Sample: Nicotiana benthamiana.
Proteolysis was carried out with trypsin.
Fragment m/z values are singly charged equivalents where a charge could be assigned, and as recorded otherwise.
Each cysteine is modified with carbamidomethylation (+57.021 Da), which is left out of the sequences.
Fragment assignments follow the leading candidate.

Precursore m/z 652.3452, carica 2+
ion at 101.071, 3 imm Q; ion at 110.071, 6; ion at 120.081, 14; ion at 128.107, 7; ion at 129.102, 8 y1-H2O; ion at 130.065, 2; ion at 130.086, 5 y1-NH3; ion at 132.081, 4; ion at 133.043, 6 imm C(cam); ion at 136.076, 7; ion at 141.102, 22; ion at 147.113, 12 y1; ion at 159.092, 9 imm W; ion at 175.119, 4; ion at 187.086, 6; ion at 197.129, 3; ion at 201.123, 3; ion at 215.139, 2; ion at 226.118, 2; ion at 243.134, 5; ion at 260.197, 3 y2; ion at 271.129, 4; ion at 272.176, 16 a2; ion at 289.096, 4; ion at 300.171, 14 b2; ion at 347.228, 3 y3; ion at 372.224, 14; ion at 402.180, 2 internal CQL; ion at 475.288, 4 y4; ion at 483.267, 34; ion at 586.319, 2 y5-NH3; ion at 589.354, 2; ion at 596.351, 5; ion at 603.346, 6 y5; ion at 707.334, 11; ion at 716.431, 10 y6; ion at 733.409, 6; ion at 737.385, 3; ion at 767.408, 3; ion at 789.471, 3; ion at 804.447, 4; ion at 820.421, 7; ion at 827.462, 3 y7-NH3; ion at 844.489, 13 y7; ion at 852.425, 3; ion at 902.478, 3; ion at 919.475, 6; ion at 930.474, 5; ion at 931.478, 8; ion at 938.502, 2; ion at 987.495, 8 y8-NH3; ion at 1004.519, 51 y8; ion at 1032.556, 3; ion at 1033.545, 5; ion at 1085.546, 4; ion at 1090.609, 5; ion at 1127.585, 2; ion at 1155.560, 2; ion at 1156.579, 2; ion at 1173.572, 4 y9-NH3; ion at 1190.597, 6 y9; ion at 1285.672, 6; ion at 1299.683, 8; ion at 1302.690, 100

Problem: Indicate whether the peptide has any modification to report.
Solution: No, nothing to report.

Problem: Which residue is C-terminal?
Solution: Lysine, K.

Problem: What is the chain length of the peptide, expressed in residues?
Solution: Peptide length = 10 residues.

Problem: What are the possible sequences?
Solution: LWCQLQQSIK
Match probability: 99%

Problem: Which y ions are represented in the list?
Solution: y1, y2, y3, y4, y5, y6, y7, y8 and y9.

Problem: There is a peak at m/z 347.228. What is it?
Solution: The peak at m/z 347.228 is the ion y3, which here means the last 3 residues (SIK), charge 1+.